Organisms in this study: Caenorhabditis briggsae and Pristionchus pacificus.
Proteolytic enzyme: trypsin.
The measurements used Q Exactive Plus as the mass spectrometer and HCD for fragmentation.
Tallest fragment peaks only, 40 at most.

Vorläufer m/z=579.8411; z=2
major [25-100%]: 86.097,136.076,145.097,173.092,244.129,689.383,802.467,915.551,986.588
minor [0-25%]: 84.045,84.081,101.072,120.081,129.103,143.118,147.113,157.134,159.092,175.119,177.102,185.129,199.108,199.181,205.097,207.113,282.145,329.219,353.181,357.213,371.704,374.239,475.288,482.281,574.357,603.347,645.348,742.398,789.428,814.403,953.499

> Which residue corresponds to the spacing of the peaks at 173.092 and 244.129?
The separation is 71.037, consistent with alanine (A) at residue mass 71.037.

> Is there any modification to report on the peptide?
No, none to report.

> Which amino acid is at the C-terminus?
Lysine, K.

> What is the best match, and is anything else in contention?
TAALLDVTNLK (prob. 99%)

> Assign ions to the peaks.
* 84.081 = imm(K-NH3)
* 86.097 = imm(L/I)
* 129.103 = y1-H2O
* 145.097 = a2
* 147.113 = y1
* 157.134 = int(AL-CO)
* 173.092 = b2
* 185.129 = int(AL)
* 244.129 = b3
* 329.219 = a4
* 357.213 = b4
* 374.239 = y3
* 475.288 = y4
* 574.357 = y5
* 689.383 = y6
* 802.467 = y7
* 915.551 = y8
* 986.588 = y9

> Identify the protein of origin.
Eukaryotic translation initiation factor 3 subunit I (WBGene00108158, A0A2A6BLE7, Pristionchus pacificus), residues 213 to 223.